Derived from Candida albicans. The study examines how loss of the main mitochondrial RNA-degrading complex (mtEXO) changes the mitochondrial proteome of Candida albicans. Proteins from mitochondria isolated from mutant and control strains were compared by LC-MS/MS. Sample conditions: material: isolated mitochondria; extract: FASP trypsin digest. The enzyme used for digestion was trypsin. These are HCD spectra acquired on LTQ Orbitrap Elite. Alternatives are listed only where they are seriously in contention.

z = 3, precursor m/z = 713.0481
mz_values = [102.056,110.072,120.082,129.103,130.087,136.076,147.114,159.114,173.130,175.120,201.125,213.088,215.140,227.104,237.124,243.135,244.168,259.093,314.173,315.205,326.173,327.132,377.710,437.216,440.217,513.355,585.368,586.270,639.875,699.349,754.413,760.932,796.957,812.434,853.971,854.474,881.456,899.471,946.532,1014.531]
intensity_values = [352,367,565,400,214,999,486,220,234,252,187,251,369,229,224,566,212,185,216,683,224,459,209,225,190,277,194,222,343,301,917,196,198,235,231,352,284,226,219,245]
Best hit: YVHGEIISIEEIPNDLPAK (confidence 90%)
Precursor error: +5.7 ppm; Matched intensity: 64%; Bonds covered: 7 of 18; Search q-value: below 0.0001; From protein: PCI domain-containing protein (TIF33, Q59TB4); Precursor neutral mass: 2136.122 Da
Fragment assignments:
y1 147.11
y3 315.21
y7 754.41
y7^2 377.71
b5 586.27
b6 699.35
b7 812.43
b8 899.47
y1-18 129.10
y1-17 130.09
y2-17 201.13
b8-18 881.46
EI-28 internal 215.14
EI internal 243.14
EE internal 259.09
DLP internal 326.17
PND internal 327.13
HGEI internal 437.22
IPND internal 440.22
imm E 102.06
imm H 110.07
imm Y 136.08